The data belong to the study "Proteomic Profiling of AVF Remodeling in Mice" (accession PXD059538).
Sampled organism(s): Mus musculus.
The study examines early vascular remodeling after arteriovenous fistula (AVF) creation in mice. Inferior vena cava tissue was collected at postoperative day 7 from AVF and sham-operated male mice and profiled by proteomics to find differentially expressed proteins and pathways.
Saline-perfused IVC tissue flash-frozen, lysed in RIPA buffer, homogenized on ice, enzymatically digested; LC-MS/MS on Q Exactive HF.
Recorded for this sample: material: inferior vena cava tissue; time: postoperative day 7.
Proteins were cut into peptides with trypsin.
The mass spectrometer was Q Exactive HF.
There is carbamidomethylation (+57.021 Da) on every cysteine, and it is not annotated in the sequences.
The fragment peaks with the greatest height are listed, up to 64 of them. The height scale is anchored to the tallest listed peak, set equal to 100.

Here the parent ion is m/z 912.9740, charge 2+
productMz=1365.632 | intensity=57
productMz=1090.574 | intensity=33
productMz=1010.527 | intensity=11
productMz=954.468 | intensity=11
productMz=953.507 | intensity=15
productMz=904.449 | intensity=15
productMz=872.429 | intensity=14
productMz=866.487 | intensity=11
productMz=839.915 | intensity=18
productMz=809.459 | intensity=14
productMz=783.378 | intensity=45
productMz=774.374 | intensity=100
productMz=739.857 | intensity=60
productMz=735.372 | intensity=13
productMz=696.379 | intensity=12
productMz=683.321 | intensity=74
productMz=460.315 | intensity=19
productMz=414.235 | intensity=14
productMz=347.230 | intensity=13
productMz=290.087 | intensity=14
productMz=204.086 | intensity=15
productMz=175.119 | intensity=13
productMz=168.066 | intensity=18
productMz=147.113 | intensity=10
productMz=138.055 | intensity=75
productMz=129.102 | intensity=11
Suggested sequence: RAPSVANIGSHCDLSLK - 99%
Monoisotopic mass: 1823.9312 Da | Matched intensity: 75% | Backbone bonds with an ion: 9 of 16 | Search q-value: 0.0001 | Taxon: Mus musculus | Residues whose order the peaks leave open: R1-N7, C12-D13
Labelled peaks: [(774.374, "b15-H2O++"), (683.321, "b13++"), (739.857, "b14++"), (1365.632, "b13+"), (783.378, "b15++"), (1090.574, "b11+"), (460.315, "y4+"), (839.915, "b16++"), (904.449, "precursor-NH3++"), (953.507, "b10+"), (809.459, "b8+"), (872.429, "y7+"), (347.230, "y3+"), (735.372, "y6+"), (696.379, "b7+"), (866.487, "b9+"), (129.102, "y1-H2O+"), (147.113, "y1+")]